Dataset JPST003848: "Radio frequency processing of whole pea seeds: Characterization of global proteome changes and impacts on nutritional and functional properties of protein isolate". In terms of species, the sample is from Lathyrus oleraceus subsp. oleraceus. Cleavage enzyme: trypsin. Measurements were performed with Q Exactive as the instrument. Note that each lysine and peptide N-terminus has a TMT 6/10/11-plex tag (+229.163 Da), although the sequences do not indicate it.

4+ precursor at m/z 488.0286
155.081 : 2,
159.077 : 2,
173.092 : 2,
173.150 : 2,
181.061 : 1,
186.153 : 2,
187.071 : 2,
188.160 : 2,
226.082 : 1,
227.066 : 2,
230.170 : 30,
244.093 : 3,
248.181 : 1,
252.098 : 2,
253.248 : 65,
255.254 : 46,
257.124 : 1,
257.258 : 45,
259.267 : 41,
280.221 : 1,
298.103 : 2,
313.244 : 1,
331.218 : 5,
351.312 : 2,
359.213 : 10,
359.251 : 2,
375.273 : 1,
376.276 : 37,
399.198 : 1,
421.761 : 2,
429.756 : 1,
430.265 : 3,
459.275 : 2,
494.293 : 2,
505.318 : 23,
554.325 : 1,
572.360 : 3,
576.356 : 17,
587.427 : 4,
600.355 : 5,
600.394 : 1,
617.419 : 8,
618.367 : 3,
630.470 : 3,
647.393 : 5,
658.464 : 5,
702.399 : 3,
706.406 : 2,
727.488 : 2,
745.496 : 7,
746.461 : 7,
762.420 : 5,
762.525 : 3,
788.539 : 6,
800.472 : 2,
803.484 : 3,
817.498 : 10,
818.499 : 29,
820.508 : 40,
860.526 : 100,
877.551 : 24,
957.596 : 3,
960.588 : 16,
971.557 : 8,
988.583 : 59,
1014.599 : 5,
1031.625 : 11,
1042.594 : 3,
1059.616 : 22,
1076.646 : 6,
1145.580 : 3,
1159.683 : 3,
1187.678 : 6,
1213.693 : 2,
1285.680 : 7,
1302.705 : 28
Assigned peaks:
376.276 → y1 +K
505.318 → y2 +E
576.356 → y3 +A
647.393 → y4 +A
762.420 → y5 +D
587.427 → b1 +K
658.464 → b2 +A
745.496 → b3 +S
860.526 → b4 +D
988.583 → b5 +Q
1059.616 → b6 +A
1187.678 → b7 +Q
1302.705 → b8 +D
359.251 → y1-NH3
727.488 → b3-H2O
421.761 → b4-H2O++
971.557 → b5-NH3
1042.594 → b6-NH3
1285.680 → b8-NH3
630.470 → a2
960.588 → a5
1031.625 → a6
1159.683 → a7
159.077 → AS internal
187.071 → DA internal
244.093 → DQ internal
230.170 → intact tag
Leading candidate: KASDQAQDAAEK
Confidence: 0.99
Runners-up: nothing close
Calculated monoisotopic mass: 1948.0834 Da
Share of listed intensity explained: 50%
Backbone bonds with an ion: 11 of 11
From protein: Uncharacterized protein (KIW84_040763, A0A9D5AKI1)
Taxon: Pisum sativum
Observed mass: 1948.085 Da